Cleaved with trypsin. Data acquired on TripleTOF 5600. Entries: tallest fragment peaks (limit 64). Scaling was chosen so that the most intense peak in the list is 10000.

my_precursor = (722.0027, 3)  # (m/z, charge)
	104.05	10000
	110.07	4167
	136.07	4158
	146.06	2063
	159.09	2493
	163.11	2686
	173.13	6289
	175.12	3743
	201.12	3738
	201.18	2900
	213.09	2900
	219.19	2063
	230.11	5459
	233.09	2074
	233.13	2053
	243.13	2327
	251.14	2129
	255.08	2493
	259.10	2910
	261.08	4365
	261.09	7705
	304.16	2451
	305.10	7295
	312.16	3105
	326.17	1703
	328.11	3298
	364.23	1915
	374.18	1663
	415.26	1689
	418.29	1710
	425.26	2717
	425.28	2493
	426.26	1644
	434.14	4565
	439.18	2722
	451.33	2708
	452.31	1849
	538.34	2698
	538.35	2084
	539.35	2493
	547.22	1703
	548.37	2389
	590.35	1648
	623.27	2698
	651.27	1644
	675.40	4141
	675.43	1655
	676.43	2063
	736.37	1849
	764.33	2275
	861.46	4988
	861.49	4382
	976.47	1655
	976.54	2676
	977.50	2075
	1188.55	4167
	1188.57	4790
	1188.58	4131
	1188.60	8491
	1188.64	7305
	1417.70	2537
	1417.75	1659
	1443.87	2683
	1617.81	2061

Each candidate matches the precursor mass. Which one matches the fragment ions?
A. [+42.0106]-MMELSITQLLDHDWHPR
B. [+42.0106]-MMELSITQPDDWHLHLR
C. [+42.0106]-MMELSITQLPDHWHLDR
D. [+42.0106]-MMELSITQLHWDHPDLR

Candidate B. Matches among the b and y ions: 8 for A, 13 for B, 8 for C and 8 for D.

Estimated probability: 99%
Peak identities: Imm-M at 104.05 | y9 at 1188.60 | b2 at 305.10 | b3 at 434.14 | y6 at 861.49 | Imm-H at 110.07 | b10 at 1188.55 | y5 at 675.40 | y1 at 175.12 | internal-PDD at 328.11 | y3 at 425.26 | y11 at 1417.70 | y4 at 538.35 | a1 at 146.06 | y13 at 1617.81 | b4 at 547.22 | b8 at 976.47